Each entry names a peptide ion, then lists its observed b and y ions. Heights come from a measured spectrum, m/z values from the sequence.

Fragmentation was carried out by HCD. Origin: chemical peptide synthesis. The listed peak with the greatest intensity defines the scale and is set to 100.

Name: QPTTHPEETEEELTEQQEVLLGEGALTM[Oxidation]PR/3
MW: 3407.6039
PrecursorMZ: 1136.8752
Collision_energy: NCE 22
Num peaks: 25
272.1717 33 y2
419.2071 29 y3
520.2548 21 y4
633.3389 21 y5
704.3760 8 y6
761.3975 33 y7
876.3840 4 b15++
890.4400 17 y8
940.4133 8 b16++
947.4615 100 y9
1004.4425 8 b17++
1060.5455 33 y10
1068.9639 25 b18++
1118.4980 42 b19++
1173.6296 29 y11
1175.0400 33 b20++
1231.5822 54 b21++
1260.0928 8 b22++
1272.6980 12 y12
1324.6141 17 b23++
1388.6434 17 b25++
1401.7406 4 y13
1445.1854 12 b26++
1495.7092 8 b27++
1569.2269 8 b28++

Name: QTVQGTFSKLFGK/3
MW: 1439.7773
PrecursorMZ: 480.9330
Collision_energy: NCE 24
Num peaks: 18
147.1128 3 y1
204.1343 5 y2
230.1135 5 b2
329.1819 7 b3
340.2105 5 y6++
351.2027 5 y3
413.7447 11 y7++
464.2867 4 y4
492.7793 100 y9++
556.8086 49 y10++
592.3817 4 y5
606.3428 31 y11++
647.8431 3 b12++
656.8666 10 y12++
679.4138 10 y6
826.4822 8 y7
927.5298 1 y8
984.5513 5 y9

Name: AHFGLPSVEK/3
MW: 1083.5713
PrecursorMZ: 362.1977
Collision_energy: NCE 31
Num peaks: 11
147.1128 39 y1
188.1155 2 y3++
209.1033 100 b2
276.1554 43 y2
280.1579 40 y5++
356.1717 35 b3
375.2238 20 y3
413.1932 96 b4
462.2558 66 y4
526.2772 26 b5
559.3086 33 y5

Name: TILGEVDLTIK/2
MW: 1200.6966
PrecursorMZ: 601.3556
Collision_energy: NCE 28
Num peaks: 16
147.1128 2 y1
215.1390 60 b2
260.1969 2 y2
328.2231 6 b3
361.2445 6 y3
385.2445 1 b4
474.3286 6 y4
494.2897 11 y9++
550.8317 1 y10++
589.3555 8 y5
688.4240 12 y6
728.3825 3 b7
817.4666 9 y7
841.4666 1 b8
874.4880 61 y8
987.5721 100 y9

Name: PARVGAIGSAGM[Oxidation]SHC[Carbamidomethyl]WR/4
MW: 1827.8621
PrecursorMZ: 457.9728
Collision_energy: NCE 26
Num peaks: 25
175.1190 2 y1
241.1477 4 b5++
276.6663 16 b6++
329.6476 2 y4++
333.2083 10 b7++
361.1983 3 y2
361.7190 1 b8++
369.8201 1 y9+++
373.1636 1 y5++
426.5220 2 y11+++
475.1920 24 y7++
481.2881 4 b5
510.7105 30 y8++
521.2289 12 y3
552.3253 91 b6
554.2266 23 y9++
577.9437 23 y16+++
582.7373 100 y10++
639.2794 4 y11++
658.2878 6 y4
665.4093 16 b7
722.4308 4 b8
745.3198 8 y5
809.4628 1 b9
949.3767 3 y7